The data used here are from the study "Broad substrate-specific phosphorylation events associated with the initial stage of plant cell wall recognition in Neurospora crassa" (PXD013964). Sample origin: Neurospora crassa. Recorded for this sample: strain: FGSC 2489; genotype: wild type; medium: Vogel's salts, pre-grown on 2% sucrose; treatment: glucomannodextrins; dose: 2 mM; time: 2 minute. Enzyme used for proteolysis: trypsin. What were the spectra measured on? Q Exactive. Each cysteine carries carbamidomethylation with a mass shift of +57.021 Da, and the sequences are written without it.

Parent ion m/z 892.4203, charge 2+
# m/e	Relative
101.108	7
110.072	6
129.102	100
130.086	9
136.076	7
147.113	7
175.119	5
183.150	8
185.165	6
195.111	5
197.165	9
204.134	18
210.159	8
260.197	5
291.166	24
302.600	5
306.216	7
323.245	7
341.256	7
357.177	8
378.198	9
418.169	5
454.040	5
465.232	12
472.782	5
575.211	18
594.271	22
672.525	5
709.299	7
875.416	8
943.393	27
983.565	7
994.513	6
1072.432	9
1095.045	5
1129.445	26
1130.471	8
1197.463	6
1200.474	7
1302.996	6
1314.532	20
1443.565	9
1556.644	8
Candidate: KVLENAGEAYDESSSGK (almost certain, 99%)
Calculated monoisotopic mass: 1782.8272 Da | Error: -0.6 ppm | Intensity explained: 70% | Bond coverage: 13 of 16 | From protein: Conidiation-specific protein 6 (con-6, P34762) | Residues: 35-51 | Neutral mass: 1782.826 Da
Assignments:
101.108 → a1+
129.102 → y1-H2O+
130.086 → y1-NH3+
136.076 → imm. Y
147.113 → y1+
204.134 → y2+
210.159 → b2-H2O+
291.166 → y3+
323.245 → b3-H2O+
341.256 → b3+
357.177 → int LEN
378.198 → y4+
465.232 → y5+
594.271 → y6+
709.299 → y7+
943.393 → y9+
1072.432 → y10+
1129.445 → y11+
1314.532 → y13+
1443.565 → y14+
1556.644 → y15+